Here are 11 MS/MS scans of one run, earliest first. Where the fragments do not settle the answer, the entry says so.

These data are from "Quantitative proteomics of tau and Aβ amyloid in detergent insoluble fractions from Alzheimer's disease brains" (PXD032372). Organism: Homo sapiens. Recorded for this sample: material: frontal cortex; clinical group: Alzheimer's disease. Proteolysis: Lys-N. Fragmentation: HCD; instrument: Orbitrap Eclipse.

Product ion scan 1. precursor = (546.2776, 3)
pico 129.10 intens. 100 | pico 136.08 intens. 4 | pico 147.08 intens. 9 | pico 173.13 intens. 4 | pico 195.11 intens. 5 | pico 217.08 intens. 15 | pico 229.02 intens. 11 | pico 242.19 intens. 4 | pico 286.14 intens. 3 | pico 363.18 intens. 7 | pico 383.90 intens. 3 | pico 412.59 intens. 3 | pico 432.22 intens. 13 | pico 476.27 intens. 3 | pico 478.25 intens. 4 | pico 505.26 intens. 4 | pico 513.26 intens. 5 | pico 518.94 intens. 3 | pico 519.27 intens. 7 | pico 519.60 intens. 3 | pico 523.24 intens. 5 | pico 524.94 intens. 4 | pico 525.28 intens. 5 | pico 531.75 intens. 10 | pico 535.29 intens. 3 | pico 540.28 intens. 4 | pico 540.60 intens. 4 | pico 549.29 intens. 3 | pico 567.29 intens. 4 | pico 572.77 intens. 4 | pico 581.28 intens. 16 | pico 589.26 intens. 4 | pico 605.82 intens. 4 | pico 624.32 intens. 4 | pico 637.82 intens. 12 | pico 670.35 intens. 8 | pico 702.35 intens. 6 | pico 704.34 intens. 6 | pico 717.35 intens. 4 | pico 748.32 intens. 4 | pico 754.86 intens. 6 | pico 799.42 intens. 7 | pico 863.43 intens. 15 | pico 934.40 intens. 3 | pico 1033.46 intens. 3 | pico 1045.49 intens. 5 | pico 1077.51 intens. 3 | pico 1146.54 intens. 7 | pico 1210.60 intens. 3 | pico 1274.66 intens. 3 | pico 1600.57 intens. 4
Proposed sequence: KTVEM(ox)RDGEVIKES, strong, 90%
Matched intensity: 28%
Annotated peaks: 363.18 [y3 +KES] | 476.27 [y4 +I] | 704.34 [y12^2+] | 754.86 [y13^2+ +T] | 531.75 [b9^2+] | 581.28 [b10^2+ +V] | 1274.66 [b11 +I] | 637.82 [b11^2+] | 217.08 [y2-H2O] | 523.24 [b9-NH3^2+] | 572.77 [b10-NH3^2+] | 524.94 [p-CH4SO^3+] | 540.28 [p-H2O^3+] | 540.60 [p-NH3^3+] | 286.14 [GEV internal] | 525.28 [p-CH4SO^3+ isotope]

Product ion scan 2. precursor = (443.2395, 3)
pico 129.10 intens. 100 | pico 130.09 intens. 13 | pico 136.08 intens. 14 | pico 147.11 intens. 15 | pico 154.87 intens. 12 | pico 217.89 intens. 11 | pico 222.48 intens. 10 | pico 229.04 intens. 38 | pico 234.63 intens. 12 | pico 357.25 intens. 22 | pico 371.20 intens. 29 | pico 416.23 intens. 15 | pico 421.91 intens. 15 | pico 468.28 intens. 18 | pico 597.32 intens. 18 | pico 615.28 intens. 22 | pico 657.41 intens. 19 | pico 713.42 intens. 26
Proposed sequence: KGQGPM(ox)VQEPLK, strong, 90%
Matched intensity: 71%
Annotated peaks: 147.11 [y1 +K] | 357.25 [y3 +PL] | 713.42 [y6 +VQE] | 371.20 [b4] | 234.63 [b5^2+ +P] | 615.28 [b6 +M(ox)] | 129.10 [y1-H2O] | 130.09 [y1-NH3] | 468.28 [y4-H2O] | 597.32 [y5-NH3] | 421.91 [p-CH4SO^3+]

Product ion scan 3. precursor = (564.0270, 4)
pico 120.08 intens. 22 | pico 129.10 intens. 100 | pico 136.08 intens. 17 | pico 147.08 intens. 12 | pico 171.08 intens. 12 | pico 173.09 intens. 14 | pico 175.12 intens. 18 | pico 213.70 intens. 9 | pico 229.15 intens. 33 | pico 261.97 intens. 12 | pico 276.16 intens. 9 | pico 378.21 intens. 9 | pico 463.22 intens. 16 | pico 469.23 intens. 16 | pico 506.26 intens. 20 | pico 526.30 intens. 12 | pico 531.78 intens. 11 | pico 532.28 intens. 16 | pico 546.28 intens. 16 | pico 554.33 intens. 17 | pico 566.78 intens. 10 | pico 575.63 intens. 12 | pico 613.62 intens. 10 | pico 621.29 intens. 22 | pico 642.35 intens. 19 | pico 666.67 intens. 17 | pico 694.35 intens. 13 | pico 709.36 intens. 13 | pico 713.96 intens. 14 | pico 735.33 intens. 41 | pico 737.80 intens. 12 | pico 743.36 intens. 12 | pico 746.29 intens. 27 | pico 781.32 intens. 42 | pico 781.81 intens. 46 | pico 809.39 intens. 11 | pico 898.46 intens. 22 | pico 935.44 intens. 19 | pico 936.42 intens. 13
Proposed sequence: KQDGPM(ox)PKPHSVSLNDTETR, strong, 90%
Matched intensity: 28%
Annotated peaks: 175.12 [y1 +R] | 276.16 [y2 +T] | 506.26 [y4 +TE] | 621.29 [y5 +D] | 735.33 [y6 +N] | 935.44 [y8 +SL] | 898.46 [b8] | 566.78 [b10^2+ +PH] | 469.23 [b13^3+ +SVS] | 120.08 [b2-H2O^2+] | 694.35 [b13-H2O^2+]

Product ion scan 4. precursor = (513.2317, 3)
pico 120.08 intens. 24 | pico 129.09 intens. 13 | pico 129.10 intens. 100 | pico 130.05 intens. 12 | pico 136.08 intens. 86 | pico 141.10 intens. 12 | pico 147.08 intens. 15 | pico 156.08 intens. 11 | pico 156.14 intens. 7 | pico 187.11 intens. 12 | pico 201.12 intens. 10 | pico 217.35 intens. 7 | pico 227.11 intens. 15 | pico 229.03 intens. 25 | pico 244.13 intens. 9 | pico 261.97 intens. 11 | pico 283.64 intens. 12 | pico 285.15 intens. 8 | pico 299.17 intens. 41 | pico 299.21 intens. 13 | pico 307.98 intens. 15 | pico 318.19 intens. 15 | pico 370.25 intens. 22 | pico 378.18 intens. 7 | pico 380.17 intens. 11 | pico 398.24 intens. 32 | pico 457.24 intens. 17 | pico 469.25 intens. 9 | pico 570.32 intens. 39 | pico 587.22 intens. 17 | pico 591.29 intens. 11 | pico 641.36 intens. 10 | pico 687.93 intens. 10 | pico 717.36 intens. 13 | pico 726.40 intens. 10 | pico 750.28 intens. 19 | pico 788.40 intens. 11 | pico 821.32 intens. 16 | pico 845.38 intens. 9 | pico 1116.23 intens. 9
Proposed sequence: KAAADLM(ox)AYC(cam)EAHA, strong, 90%
Matched intensity: 31%
Annotated peaks: 227.11 [y2 +HA] | 587.22 [y5 +C(cam)EA] | 750.28 [y6 +Y] | 821.32 [y7 +A] | 457.24 [b5] | 570.32 [b6 +L] | 717.36 [b7 +M(ox)] | 788.40 [b8 +A] | 136.08 [imm. Y]

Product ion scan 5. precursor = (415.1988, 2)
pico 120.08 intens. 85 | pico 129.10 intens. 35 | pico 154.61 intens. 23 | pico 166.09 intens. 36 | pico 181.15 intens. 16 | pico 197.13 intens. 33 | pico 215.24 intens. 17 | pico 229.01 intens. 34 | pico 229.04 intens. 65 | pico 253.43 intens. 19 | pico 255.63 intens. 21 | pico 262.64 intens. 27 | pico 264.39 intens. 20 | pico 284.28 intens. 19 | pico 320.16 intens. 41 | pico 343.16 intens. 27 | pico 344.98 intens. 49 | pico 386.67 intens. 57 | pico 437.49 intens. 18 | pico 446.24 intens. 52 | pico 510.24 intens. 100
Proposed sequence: KFSM(ox)PGF, moderate, 80% or something unlisted, very weak, 20%
Annotated peaks: 166.09 [y1 +F] | 320.16 [y3 +PG] | 510.24 [b4] | 255.63 [b4^2+] | 446.24 [b4-CH4SO] | 120.08 [imm. F]

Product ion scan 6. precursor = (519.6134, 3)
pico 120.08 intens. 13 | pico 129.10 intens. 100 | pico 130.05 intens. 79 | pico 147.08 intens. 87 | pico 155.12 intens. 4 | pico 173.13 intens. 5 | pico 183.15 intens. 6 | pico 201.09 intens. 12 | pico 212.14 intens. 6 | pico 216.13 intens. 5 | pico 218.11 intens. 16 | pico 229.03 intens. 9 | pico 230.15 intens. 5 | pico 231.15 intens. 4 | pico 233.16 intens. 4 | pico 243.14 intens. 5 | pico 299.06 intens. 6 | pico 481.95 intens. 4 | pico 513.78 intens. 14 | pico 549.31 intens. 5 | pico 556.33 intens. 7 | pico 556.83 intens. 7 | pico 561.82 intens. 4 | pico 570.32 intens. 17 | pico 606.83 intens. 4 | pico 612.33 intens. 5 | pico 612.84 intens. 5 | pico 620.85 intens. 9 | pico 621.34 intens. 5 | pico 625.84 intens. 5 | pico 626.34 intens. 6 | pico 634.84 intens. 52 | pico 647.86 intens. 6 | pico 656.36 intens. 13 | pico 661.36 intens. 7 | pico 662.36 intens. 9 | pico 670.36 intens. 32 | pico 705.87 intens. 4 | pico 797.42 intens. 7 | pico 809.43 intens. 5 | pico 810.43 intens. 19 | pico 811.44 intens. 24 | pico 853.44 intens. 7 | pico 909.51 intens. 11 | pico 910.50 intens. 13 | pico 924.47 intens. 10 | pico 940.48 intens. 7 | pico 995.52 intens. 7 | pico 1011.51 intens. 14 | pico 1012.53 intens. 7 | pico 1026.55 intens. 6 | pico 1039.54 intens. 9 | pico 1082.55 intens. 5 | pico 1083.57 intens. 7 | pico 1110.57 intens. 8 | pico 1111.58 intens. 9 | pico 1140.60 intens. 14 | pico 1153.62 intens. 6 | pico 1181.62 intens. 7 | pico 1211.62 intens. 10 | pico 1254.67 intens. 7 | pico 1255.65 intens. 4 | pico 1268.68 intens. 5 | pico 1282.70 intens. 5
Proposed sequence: KTVSPDRLELEAAQ, strong, 90%
Matched intensity: 44%
Annotated peaks: 147.08 [y1 +Q] | 218.11 [y2 +A] | 230.15 [b2 +KT] | 1026.55 [b9] | 513.78 [b9^2+] | 570.32 [b10^2+ +L] | 1268.68 [b11 +E] | 634.84 [b11^2+] | 670.36 [b12^2+ +A] | 130.05 [y1-NH3] | 201.09 [y2-NH3] | 212.14 [b2-H2O] | 561.82 [b10-NH3^2+] | 625.84 [b11-H2O^2+] | 626.34 [b11-NH3^2+] | 661.36 [b12-H2O^2+] | 243.14 [LE internal]

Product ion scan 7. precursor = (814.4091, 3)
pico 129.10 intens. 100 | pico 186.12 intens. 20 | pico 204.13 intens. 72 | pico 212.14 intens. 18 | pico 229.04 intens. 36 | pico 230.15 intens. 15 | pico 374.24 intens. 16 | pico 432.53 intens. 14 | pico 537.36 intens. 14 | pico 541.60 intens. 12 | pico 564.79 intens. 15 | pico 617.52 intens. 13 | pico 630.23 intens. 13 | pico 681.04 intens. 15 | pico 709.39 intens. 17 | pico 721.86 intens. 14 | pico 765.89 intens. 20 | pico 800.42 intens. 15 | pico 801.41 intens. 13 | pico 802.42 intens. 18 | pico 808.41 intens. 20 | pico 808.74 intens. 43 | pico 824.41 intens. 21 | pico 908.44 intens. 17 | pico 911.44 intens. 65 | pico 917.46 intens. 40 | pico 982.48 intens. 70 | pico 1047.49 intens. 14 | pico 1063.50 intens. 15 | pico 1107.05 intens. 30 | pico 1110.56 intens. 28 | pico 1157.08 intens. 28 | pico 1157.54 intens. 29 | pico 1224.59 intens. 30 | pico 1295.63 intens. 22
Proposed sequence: KTTQETIDKTANQASDTFSGIGK, very strong, 99%
Matched intensity: 79%
Annotated peaks: 204.13 [y2 +GK] | 374.24 [y4 +GI] | 709.39 [y7 +TFS] | 824.41 [y8 +D] | 911.44 [y9 +S] | 982.48 [y10 +A] | 1110.56 [y11 +Q] | 1224.59 [y12 +N] | 1295.63 [y13 +A] | 1157.08 [y22^2+] | 230.15 [b2 +KT] | 802.42 [b7] | 917.46 [b8 +D] | 765.89 [b14^2+] | 129.10 [y1-H2O] | 186.12 [y2-H2O] | 1047.49 [y20-NH3^2+] | 212.14 [b2-H2O] | 564.79 [b10-H2O^2+] | 721.86 [b13-NH3^2+] | 800.42 [b15-H2O^2+] | 908.44 [b17-H2O^2+] | 808.41 [p-H2O^3+] | 808.74 [p-NH3^3+]

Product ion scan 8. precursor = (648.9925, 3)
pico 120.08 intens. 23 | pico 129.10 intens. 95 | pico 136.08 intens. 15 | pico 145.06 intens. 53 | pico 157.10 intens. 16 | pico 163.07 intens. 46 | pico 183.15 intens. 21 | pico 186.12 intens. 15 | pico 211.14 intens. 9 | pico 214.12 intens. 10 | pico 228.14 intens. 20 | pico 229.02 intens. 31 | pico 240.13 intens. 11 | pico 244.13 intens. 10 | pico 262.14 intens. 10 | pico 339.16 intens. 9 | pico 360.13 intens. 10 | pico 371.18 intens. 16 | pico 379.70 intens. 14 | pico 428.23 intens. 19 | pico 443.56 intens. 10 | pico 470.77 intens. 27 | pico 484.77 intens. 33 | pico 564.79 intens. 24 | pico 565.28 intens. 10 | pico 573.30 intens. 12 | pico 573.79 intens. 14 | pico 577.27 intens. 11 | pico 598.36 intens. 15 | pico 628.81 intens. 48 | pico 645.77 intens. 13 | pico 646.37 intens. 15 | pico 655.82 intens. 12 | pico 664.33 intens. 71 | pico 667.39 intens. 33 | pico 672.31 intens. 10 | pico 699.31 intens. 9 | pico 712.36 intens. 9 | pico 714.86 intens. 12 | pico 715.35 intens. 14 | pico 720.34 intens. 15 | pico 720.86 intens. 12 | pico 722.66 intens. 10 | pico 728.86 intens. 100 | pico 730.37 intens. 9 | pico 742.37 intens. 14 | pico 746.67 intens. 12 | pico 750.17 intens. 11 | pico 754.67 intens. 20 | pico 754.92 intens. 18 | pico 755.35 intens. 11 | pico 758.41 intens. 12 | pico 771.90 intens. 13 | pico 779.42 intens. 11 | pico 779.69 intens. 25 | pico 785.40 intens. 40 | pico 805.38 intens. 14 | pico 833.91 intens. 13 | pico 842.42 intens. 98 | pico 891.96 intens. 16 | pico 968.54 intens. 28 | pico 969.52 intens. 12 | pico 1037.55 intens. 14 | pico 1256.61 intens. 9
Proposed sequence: KERAIC(cam)PLC(cam)QAELNVGS, very strong, 99%
Matched intensity: 67%
Annotated peaks: 163.07 [y2 +GS] | 262.14 [y3 +V] | 598.36 [b5] | 758.41 [b6 +C(cam)] | 379.70 [b6^2+] | 428.23 [b7^2+ +P] | 968.54 [b8 +L] | 484.77 [b8^2+] | 564.79 [b9^2+ +C(cam)] | 1256.61 [b10 +Q] | 628.81 [b10^2+] | 664.33 [b11^2+ +A] | 728.86 [b12^2+ +E] | 785.40 [b13^2+ +L] | 842.42 [b14^2+ +N] | 891.96 [b15^2+ +V] | 145.06 [y2-H2O] | 244.13 [y3-H2O] | 672.31 [y7-NH3] | 240.13 [b2-H2O] | 655.82 [b11-NH3^2+] | 720.34 [b12-NH3^2+] | 833.91 [b14-NH3^2+] | 129.10 [VG-CO internal] | 157.10 [VG internal] | 183.15 [PL-CO internal] | 186.12 [NV-CO internal] | 211.14 [PL internal] | 214.12 [NV internal] | 228.14 [LN internal] | 360.13 [C(cam)QA internal] | 371.18 [IC(cam)P internal] | 699.31 [PLC(cam)QAE internal]

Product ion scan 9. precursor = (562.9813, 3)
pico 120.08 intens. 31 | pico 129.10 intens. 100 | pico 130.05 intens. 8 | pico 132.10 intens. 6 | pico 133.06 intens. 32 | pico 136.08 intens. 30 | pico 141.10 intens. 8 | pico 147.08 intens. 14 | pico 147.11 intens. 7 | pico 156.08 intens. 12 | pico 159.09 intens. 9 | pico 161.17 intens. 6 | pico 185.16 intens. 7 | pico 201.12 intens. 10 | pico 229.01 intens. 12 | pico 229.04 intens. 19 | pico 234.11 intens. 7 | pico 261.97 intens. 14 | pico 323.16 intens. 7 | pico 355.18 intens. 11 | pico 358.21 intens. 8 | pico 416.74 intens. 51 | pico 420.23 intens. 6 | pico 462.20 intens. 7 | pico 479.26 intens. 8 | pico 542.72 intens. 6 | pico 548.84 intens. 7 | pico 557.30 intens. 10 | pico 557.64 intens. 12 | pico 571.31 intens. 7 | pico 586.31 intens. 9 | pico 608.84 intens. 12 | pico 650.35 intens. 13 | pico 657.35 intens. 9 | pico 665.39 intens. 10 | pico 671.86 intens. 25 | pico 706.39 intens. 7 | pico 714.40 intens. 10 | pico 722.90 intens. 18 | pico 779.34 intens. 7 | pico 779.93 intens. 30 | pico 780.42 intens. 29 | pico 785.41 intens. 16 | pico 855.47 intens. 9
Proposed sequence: KNDLAVVDVRIGMTR, strong, 90%
Matched intensity: 25%
Annotated peaks: 416.74 [y7^2+] | 608.84 [y11^2+] | 665.39 [y12^2+ +L] | 722.90 [y13^2+ +D] | 779.93 [y14^2+ +N] | 855.47 [b8] | 706.39 [b13^2+] | 358.21 [y6-H2O^2+] | 557.30 [p-NH3^3+] | 557.64 [p-NH3^3+ isotope]

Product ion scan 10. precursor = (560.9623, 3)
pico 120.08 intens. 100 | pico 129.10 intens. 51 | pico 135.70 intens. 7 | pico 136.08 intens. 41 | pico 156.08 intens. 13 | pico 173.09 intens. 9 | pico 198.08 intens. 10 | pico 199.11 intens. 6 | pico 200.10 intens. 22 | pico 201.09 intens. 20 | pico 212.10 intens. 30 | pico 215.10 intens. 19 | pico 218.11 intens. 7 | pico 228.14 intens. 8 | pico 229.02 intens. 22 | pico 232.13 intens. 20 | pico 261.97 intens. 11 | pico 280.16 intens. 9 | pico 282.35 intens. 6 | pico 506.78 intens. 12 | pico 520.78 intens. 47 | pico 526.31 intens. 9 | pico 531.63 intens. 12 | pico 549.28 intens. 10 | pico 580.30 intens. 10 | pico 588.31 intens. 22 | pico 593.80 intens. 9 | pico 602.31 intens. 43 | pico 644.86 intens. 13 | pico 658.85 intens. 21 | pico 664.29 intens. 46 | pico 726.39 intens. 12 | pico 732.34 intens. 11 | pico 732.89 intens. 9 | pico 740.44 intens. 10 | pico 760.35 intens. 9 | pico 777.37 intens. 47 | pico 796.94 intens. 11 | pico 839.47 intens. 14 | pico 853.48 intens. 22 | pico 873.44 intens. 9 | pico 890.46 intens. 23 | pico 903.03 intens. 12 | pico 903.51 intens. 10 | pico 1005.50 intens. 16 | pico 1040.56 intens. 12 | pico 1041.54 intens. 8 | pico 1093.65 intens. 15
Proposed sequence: KLRLNDGNEYLFQA, strong, 90%
Matched intensity: 36%
Annotated peaks: 218.11 [y2 +QA] | 740.44 [b6] | 1040.56 [b9 +GNE] | 520.78 [b9^2+] | 602.31 [b10^2+ +Y] | 658.85 [b11^2+ +L] | 200.10 [y2-H2O] | 201.09 [y2-NH3] | 593.80 [b10-NH3^2+] | 120.08 [imm. F] | 136.08 [imm. Y]

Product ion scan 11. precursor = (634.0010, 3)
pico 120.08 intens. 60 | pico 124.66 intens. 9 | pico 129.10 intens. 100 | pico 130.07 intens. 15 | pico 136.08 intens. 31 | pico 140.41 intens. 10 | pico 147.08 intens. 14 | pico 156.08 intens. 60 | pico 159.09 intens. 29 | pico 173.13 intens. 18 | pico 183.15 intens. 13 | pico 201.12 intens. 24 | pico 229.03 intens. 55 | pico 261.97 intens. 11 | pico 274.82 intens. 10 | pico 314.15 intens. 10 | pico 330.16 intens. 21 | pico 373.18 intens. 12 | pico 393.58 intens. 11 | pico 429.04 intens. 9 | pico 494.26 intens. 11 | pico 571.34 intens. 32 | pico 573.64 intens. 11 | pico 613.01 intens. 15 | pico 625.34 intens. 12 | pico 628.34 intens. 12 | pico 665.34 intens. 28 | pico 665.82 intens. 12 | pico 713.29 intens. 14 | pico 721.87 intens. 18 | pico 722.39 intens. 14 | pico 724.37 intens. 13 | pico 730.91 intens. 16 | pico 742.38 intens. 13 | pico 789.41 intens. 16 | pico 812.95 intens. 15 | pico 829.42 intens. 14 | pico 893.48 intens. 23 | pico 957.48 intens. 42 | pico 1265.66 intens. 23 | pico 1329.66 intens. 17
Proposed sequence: KSLELPFQGAHRLM(ox)WA, strong, 90%
Matched intensity: 38%
Annotated peaks: 829.42 [y6] | 957.48 [y8 +GA] | 1329.66 [y11 +PFQ] | 665.34 [y11^2+] | 721.87 [y12^2+ +L] | 571.34 [b5] | 812.95 [b14^2+] | 893.48 [y8-CH4SO] | 1265.66 [y11-CH4SO] | 730.91 [b13-NH3^2+] | 330.16 [SLE internal] | 120.08 [imm. F] | 159.09 [imm. W]